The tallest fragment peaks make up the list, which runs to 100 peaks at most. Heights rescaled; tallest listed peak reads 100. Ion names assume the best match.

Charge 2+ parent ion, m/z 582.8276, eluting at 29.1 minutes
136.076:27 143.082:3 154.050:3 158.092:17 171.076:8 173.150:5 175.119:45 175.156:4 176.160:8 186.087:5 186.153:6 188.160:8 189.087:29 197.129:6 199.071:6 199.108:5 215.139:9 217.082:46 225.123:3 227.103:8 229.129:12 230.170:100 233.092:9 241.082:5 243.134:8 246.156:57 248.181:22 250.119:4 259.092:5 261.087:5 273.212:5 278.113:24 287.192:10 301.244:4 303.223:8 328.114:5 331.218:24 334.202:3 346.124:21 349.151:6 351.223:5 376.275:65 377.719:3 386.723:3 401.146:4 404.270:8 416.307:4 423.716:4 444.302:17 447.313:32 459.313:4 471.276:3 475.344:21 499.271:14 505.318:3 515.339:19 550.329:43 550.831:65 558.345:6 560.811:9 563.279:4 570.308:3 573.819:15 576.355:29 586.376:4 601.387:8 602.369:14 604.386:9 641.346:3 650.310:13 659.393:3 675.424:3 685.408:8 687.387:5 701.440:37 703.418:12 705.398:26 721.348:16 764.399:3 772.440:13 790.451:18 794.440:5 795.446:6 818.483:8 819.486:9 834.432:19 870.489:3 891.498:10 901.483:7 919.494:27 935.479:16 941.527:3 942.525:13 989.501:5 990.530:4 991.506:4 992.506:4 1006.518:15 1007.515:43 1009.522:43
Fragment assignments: 175.119 [y(1) +R], 246.156 [y(2) +A], 563.279 [y(5) +TSE], 650.310 [y(6) +S], 721.348 [y(7) +A], 834.432 [y(8) +L], 331.218 [b(1) +[+229.1629]-T], 444.302 [b(2) +L], 515.339 [b(3) +A], 602.369 [b(4) +S], 703.418 [b(5) +T], 790.451 [b(6) +S], 919.494 [b(7) +E], 990.530 [b(8) +A], 158.092 [y(1)-NH3], 229.129 [y(2)-NH3], 685.408 [b(5)-H2O], 772.440 [b(6)-H2O], 901.483 [b(7)-H2O], 303.223 [a(1)], 416.307 [a(2)], 675.424 [a(5)], 891.498 [a(7)], 573.819 [precursor-H2O++], 230.170 [intact tag]
Top candidate: [+229.1629]-TLASTSEAR (confidence 99%)
Modifications: a TMT 6/10/11-plex tag on the N-terminus
Formula: C45[13C]4H86N13[15N]O18
Precursor error: +4.9 ppm
Bonds covered: 8 of 8
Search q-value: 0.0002
Taxon: Drosophila melanogaster
Precursor neutral mass: 1163.641 Da
Residues whose order the peaks leave open: none

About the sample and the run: This sample is of Drosophila melanogaster origin. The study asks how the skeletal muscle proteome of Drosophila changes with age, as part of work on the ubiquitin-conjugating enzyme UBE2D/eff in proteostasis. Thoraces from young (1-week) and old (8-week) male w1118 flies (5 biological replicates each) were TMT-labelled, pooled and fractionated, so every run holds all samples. Sample conditions: run type: fraction series; strain: w1118; material: thorax (skeletal muscle), male; mixed conditions: age 1 week and 8 weeks; fraction: 14. The protease here was trypsin. The mass spectrometer used was Orbitrap Fusion, with HCD as the fragmentation method.